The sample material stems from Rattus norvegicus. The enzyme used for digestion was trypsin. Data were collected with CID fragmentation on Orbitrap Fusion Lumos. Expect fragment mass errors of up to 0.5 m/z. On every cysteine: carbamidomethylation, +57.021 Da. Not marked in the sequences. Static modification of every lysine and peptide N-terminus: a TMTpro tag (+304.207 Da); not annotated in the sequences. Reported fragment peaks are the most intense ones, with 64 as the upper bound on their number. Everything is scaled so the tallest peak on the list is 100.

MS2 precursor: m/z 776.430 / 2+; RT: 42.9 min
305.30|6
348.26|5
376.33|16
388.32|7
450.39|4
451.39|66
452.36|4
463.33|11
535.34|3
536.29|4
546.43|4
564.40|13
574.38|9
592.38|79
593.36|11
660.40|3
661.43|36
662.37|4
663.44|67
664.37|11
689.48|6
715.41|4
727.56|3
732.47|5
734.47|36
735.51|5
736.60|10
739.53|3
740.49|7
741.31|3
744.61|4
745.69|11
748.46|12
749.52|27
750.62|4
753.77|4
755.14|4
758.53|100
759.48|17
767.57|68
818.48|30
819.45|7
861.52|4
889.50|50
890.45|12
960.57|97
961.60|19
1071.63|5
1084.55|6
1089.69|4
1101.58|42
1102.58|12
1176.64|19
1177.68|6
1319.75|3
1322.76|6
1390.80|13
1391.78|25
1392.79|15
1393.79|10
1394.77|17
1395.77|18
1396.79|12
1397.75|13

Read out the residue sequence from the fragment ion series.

The precursor ion at m/z 776.430 carries charge 2+, so its neutral mass is 1550.845 Da.

Reading from the C-terminal end, the y series starts at water plus a proton (19.018):
y1 451.39: +432.37 = K(+304.21)
y3 663.44: +212.05 = a gap that fits D + P, or L/I + V (order open)
y4 734.47: +71.03 = A
y6 960.57: +226.10 = a gap that fits E + P, or L/I + L/I (order open)
y7 1089.69: +129.12 = E
y8 1176.64: +86.95 = S
From: last y ion; to: whole peptide (MH+); difference: 375.21 = A with the terminal +304.21

In the b series, reading runs from the N-terminus and begins at a proton (1.007):
b1 376.33: +375.32 = A with the terminal +304.21
b2 463.33: +87.00 = S
b3 592.38: +129.05 = E
b4 689.48: +97.10 = P
b5 818.48: +129.00 = E
b6 889.50: +71.02 = A
b8 1101.58: +212.08 = a gap that fits D + P, or L/I + V (order open)
Interval from the last b ion to the full peptide (MH+ less H2O): 432.26 = K(+304.21)

Sequence with mass gaps: ASEPEA[212.08 Da]K.

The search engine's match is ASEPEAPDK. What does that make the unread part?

212.08 Da is PD, whose residues add up to 212.080.
The peptide's calculated mass is 1550.844 Da.

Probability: 99%
Explained peaks:
mz,ion
451.39,y1
663.44,y3
734.47,y4
960.57,y6
1089.69,y7
1176.64,y8
376.33,b1
463.33,b2
592.38,b3
689.48,b4
818.48,b5
889.50,b6
1101.58,b8
1071.63,y7-H2O
536.29,y7-H2O²⁺
574.38,b3-H2O
1084.55,b8-NH3
348.26,a1
564.40,a3
661.43,a4
861.52,a6
767.57,prec-H2O²⁺
452.36,y1 iso1
593.36,b3 iso1
664.37,y3 iso1
735.51,y4 iso1
819.45,b5 iso1
890.45,b6 iso1
961.60,y6 iso1
1102.58,b8 iso1
1177.68,y8 iso1